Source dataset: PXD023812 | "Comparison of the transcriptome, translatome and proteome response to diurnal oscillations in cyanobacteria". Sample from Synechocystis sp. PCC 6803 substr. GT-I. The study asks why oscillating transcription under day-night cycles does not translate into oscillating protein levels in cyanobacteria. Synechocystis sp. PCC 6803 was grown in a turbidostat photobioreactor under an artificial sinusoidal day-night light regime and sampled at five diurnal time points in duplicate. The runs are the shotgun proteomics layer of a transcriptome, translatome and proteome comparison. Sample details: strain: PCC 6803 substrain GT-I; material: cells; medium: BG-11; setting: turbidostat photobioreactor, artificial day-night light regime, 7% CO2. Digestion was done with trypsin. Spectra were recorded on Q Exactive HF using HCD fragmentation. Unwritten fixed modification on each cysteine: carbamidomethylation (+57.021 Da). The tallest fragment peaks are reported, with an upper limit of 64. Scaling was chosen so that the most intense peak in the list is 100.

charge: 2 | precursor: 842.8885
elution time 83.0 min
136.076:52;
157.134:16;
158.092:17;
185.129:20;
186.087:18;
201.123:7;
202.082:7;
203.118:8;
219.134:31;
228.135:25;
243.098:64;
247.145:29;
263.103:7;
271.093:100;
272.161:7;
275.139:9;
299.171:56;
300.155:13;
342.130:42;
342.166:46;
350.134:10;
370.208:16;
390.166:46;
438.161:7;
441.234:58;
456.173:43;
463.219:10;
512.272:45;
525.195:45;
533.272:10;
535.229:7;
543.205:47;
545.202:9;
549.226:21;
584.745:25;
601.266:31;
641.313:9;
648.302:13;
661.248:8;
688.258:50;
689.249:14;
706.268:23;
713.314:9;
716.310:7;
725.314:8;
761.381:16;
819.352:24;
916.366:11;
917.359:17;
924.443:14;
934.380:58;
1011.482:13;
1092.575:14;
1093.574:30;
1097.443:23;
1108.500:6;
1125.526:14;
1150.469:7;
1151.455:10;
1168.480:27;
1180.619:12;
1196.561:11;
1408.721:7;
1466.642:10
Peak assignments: 136.076 Y immonium, 157.134 internal AI-CO, 158.092 internal AN-CO, 185.129 internal AI, 186.087 internal AN, 201.123 y2-H2O, 202.082 internal NS, 219.134 y2, 228.135 internal IN, 243.098 a2, 271.093 b2, 272.161 y3-H2O, 299.171 internal AIN, 342.130 b3, 350.134 internal DYA, 370.208 internal AINA, 438.161 b4-H2O, 456.173 b4, 463.219 internal LDYA, 525.195 b5-H2O, 543.205 b5, 688.258 b6-H2O, 706.268 b6, 819.352 b7, 916.366 b8-H2O, 917.359 b8-NH3, 934.380 b8, 1097.443 b9, 1150.469 b10-H2O, 1151.455 b10-NH3, 1168.480 b10, 1466.642 b13
Sequence: [Delta:H(2)C(2)]-DEANSYLDYAINALS
Est. probability: 0.85
Alternative assignments: another sequence or form - 0.15
Modifications: an acetaldehyde adduct on the N-terminus; Error: -0.2 ppm; Intensity explained: 61%; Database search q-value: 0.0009; Protein: C-phycocyanin alpha subunit (cpcA, Q54715); Residues: 148-162; Species: Synechocystis sp.; Observed mass: 1683.762 Da; Residues the ladder does not order: D1-E2, I11-A13, L14-S15